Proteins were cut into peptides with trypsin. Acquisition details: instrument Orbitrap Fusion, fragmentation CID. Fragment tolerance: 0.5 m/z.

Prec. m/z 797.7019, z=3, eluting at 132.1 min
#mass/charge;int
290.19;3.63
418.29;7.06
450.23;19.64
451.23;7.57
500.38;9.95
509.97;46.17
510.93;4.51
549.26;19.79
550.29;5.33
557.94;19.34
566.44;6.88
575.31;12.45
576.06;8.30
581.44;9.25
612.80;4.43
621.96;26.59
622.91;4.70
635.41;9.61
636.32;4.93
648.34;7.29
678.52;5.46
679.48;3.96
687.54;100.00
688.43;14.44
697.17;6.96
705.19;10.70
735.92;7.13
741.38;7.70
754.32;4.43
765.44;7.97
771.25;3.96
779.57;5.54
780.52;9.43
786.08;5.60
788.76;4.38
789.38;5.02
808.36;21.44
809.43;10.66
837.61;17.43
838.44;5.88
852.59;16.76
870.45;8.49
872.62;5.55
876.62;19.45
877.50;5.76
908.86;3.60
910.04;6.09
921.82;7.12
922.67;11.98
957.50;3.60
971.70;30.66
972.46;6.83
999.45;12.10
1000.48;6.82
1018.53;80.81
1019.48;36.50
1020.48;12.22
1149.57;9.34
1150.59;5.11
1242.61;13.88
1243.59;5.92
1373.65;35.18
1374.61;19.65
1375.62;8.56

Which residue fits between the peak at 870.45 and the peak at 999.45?
A difference of 129.00 is observed; it matches glutamate (E), residue mass 129.04.

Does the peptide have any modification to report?
Yes. Modification entry: a TMTpro tag on the N-terminus, carbamidomethylation on C3, carbamidomethylation on C11 and carbamidomethylation on C14.

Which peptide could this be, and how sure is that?
* [TMTpro]-LYC[Carbamidomethyl]EEDQMPIC[Carbamidomethyl]VVC[Carbamidomethyl]DR (99%)

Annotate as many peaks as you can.
y2 at 290.19 | b1 at 418.29 | y3 at 450.23 | y3 isotope at 451.23 | b5++ at 500.38 | y8++ at 509.97 | y4 at 549.26 | y4 isotope at 550.29 | b6++ at 557.94 | y9-H2O++ at 566.44 | y9++ at 575.31 | b2 at 581.44 | b7++ at 621.96 | y5 at 648.34 | b8-H2O++ at 678.52 | b8++ at 687.54 | b9++ at 735.92 | b3 at 741.38 | y6 at 808.36 | y6 isotope at 809.43 | b4 at 870.45 | b11++ at 872.62 | b13++ at 971.70 | b5 at 999.45 | y8 at 1018.53 | y8 isotope at 1019.48 | y9 at 1149.57 | y9 isotope at 1150.59 | b7 at 1242.61 | b7 isotope at 1243.59 | b8 at 1373.65 | b8 isotope at 1374.61

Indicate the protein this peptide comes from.
Zinc finger protein RFP (TRIM27, P14373), residues 105 to 120.

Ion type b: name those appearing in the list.
b1, b2, b3, b4, b5, b6, b7, b8, b9, b11 and b13.